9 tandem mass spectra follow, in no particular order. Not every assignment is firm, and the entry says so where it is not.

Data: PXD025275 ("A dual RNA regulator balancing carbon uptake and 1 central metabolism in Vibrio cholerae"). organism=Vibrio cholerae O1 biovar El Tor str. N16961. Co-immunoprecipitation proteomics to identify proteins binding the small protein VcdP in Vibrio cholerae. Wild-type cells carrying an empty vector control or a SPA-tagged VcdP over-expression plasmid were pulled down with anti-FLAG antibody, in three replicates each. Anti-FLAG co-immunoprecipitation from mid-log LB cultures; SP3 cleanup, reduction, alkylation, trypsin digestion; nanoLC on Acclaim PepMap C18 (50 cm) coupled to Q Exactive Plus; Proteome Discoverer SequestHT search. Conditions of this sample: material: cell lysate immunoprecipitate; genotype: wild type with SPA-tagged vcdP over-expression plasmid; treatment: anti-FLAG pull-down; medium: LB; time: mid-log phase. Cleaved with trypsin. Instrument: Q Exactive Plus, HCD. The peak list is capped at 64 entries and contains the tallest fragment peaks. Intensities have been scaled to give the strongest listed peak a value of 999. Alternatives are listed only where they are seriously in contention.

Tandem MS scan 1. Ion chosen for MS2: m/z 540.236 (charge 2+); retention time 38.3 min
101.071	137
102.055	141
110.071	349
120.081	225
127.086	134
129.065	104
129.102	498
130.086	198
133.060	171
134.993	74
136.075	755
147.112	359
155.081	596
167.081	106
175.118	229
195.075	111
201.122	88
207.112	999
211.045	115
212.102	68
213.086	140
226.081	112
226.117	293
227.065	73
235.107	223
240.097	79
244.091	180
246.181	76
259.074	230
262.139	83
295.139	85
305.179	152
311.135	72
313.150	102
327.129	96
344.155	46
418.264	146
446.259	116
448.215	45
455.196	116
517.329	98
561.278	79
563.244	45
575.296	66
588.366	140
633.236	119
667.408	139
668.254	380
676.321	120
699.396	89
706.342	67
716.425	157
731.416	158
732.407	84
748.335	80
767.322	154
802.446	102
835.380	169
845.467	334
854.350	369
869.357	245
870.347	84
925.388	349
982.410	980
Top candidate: DQEMEALDK selected as M+1
Confidence: 0.90
Fragment assignments:
- 147.112: y1
- 262.139: y2
- 446.259: y4
- 575.296: y5
- 706.342: y6
- 835.380: y7
- 244.091: b2
- 129.102: y1-H2O
- 130.086: y1-NH3
- 226.081: b2-H2O
- 227.065: b2-NH3
- 101.071: Imm-Q
- 102.055: Imm-E

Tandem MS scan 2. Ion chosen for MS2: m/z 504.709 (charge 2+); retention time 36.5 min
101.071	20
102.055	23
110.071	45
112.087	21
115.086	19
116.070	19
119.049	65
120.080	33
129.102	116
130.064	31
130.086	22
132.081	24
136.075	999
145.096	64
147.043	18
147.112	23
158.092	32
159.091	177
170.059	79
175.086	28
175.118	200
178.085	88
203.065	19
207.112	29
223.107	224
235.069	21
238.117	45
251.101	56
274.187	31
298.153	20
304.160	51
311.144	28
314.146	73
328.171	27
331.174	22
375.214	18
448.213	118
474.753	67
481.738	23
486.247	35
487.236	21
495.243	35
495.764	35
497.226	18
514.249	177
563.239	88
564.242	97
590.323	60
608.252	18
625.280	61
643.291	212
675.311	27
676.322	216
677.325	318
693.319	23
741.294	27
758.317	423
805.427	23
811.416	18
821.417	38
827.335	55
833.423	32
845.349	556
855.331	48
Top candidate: YSDEWH[+15.9949]R
Confidence: 0.75
Fragment assignments:
- 175.118: y1
- 328.171: y2
- 514.249: y3
- 643.291: y4
- 758.317: y5
- 845.349: y6
- 251.101: b2
- 158.092: y1-NH3
- 311.144: y2-NH3
- 497.226: y3-NH3
- 625.280: y4-H2O
- 741.294: y5-NH3
- 827.335: y6-H2O
- 223.107: a2
- 203.065: int. SD
- 102.055: Imm-E
- 110.071: Imm-H
- 112.087: Imm-R-NH3
- 136.075: Imm-Y
- 159.091: Imm-W

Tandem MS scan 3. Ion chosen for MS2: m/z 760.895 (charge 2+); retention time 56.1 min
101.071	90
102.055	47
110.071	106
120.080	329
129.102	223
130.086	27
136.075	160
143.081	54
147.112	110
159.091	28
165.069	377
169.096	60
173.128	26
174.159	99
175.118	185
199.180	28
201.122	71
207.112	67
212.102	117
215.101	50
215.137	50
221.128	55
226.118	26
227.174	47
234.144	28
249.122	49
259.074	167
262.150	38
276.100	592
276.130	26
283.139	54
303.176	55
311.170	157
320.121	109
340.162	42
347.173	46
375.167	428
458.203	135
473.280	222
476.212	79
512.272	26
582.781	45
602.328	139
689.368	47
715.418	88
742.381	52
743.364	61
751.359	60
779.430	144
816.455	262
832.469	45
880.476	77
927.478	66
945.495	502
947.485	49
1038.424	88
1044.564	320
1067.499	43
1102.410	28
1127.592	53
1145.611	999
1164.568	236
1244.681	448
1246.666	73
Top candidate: M[+15.9949]QVTVETLEGLQR selected as M+1
Confidence: 0.99
Fragment assignments:
- 175.118: y1
- 303.176: y2
- 473.280: y4
- 602.328: y5
- 816.455: y7
- 945.495: y8
- 1044.564: y9
- 1145.611: y10
- 1244.681: y11
- 276.100: b2
- 375.167: b3
- 476.212: b4
- 927.478: y8-H2O
- 1127.592: y10-H2O
- 212.102: b2-CH4SO
- 259.074: b2-NH3
- 311.170: b3-CH4SO
- 458.203: b4-H2O
- 347.173: a3
- 173.128: int. VT-CO
- 201.122: int. VT
- 215.137: int. TL
- 101.071: Imm-Q
- 102.055: Imm-E

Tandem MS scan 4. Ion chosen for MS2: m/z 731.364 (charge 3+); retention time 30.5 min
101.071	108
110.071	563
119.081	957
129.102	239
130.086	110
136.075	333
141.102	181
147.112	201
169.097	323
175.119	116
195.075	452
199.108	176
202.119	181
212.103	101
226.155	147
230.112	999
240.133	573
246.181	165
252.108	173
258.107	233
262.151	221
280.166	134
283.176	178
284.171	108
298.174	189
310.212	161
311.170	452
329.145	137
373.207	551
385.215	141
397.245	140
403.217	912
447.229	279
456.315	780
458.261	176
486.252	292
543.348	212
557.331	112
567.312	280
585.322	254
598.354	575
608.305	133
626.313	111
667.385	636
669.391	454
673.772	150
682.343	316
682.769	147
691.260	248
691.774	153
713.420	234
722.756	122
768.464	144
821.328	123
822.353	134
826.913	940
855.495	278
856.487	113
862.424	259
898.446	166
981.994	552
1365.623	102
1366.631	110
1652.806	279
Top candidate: TQPAAAPSH[+15.9949]SSASQSVAPKPEK
Confidence: 0.35
Fragment assignments:
- 147.112: y1
- 373.207: y3
- 598.354: y5
- 669.391: y6
- 768.464: y7
- 855.495: y8
- 1652.806: y16
- 826.913: y16^2
- 862.424: y17^2
- 981.994: y20^2
- 230.112: b2
- 129.102: y1-H2O
- 130.086: y1-NH3
- 212.103: b2-H2O
- 202.119: a2
- 240.133: int. PAA
- 311.170: int. PAAA
- 101.071: Imm-Q
- 110.071: Imm-H

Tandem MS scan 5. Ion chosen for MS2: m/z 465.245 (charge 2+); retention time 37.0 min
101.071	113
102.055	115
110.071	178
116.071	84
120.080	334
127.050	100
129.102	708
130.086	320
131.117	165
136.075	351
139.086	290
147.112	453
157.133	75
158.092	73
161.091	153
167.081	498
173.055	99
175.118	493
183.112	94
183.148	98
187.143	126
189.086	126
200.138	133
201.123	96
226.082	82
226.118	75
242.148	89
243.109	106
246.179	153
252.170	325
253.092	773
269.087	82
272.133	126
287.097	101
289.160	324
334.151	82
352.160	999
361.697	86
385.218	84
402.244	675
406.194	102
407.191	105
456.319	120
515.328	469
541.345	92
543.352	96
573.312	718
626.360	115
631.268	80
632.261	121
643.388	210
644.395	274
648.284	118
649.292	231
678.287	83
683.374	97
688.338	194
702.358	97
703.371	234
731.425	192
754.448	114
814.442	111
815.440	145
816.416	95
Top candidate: LQDPVW[+15.9949]R
Confidence: 0.30
Other contenders: LQDP[+15.9949]VWR (0.10)
The peaks do not settle the modification site.
Fragment assignments under the best match:
- 175.118: y1
- 573.312: y4
- 688.338: y5
- 242.148: b2
- 158.092: y1-NH3
- 101.071: Imm-Q

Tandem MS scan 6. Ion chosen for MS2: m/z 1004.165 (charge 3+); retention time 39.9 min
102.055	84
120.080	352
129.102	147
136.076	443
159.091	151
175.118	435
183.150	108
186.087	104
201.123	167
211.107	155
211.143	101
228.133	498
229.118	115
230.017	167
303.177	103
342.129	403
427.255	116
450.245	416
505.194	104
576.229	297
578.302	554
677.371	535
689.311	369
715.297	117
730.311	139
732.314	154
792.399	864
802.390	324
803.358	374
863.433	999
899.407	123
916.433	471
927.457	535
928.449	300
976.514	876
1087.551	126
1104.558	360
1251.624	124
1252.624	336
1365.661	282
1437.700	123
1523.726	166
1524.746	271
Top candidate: LNPDEYALLEQQASAN[+0.9840]FQLADVQFQR selected as M+1
Confidence: 0.60
Other contenders: LNPDEYALLEQQASANFQLADVQFQR selected as M+2 (0.30)
Either deamidation, or the instrument picked a heavier isotope.
Fragment assignments under the best match:
- 175.118: y1
- 303.177: y2
- 450.245: y3
- 578.302: y4
- 677.371: y5
- 792.399: y6
- 863.433: y7
- 976.514: y8
- 1104.558: y9
- 1251.624: y10
- 1437.700: y12
- 1524.746: y13
- 228.133: b2
- 732.314: b6
- 803.358: b7
- 916.433: b8
- 1087.551: y9-NH3
- 211.107: b2-NH3
- 715.297: b6-NH3
- 899.407: b8-NH3
- 342.129: int. PDE
- 427.255: int. ALLE
- 505.194: int. PDEY
- 576.229: int. PDEYA
- 689.311: int. PDEYAL
- 102.055: Imm-E
- 120.080: Imm-F
- 136.076: Imm-Y
- 1252.624: y10 13C

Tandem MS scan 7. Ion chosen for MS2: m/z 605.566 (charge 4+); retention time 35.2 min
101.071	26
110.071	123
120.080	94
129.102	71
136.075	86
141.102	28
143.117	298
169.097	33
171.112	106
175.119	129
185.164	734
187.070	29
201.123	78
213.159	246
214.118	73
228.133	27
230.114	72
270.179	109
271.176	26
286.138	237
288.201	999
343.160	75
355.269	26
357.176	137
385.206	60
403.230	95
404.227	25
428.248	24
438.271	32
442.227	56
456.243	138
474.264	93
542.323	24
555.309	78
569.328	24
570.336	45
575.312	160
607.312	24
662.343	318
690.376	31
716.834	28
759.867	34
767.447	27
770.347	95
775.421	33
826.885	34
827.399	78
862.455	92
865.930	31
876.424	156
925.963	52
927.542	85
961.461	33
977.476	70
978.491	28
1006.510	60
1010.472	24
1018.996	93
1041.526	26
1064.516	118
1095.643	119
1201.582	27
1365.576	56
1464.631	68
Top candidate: unidentified

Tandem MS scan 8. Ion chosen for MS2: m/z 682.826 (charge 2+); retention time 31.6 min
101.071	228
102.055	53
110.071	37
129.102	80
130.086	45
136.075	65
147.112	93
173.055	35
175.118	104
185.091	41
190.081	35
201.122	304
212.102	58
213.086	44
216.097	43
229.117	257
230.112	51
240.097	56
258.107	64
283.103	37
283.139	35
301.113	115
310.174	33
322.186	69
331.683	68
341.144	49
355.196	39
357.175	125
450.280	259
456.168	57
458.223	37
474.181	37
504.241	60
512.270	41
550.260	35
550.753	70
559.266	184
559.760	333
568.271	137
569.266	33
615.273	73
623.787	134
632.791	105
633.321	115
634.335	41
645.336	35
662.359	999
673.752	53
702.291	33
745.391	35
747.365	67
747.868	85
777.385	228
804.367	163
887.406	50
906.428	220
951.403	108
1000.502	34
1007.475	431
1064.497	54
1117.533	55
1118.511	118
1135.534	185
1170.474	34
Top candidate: VEQTEDPDKFR selected as M+1
Confidence: 0.99
Fragment assignments:
- 175.118: y1
- 322.186: y2
- 450.280: y3
- 662.359: y5
- 331.683: y5^2
- 777.385: y6
- 906.428: y7
- 1007.475: y8
- 504.241: y8^2
- 1135.534: y9
- 568.271: y9^2
- 632.791: y10^2
- 229.117: b2
- 357.175: b3
- 458.223: b4
- 702.291: b6
- 645.336: y5-NH3
- 1118.511: y9-NH3
- 559.266: y9-H2O^2
- 559.760: y9-NH3^2
- 623.787: y10-H2O^2
- 201.122: a2
- 185.091: int. DP-CO
- 212.102: int. QT-H2O
- 213.086: int. DP
- 230.112: int. QT
- 240.097: int. EQ-H2O
- 258.107: int. EQ
- 474.181: int. QTED
- 101.071: Imm-Q
- 102.055: Imm-E

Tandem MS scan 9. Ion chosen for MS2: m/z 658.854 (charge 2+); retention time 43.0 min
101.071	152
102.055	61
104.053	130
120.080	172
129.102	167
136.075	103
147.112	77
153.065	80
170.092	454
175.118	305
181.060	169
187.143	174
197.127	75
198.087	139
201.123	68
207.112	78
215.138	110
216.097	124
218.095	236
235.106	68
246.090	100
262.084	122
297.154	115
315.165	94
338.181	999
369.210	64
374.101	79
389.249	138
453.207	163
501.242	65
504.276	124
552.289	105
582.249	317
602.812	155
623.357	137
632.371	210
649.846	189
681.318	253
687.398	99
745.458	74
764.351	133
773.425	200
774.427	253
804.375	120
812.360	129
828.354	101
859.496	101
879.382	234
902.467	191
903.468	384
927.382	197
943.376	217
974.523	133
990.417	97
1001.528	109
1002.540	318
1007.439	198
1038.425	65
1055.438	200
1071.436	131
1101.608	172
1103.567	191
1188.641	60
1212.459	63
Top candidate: QSVVESGLNVQR selected as M+1
Confidence: 0.85
Fragment assignments:
- 175.118: y1
- 773.425: y7
- 902.467: y8
- 1001.528: y9
- 216.097: b2
- 315.165: b3
- 198.087: b2-H2O
- 297.154: b3-H2O
- 101.071: a1
- 102.055: Imm-E
- 774.427: y7 13C
- 903.468: y8 13C
- 1002.540: y9 13C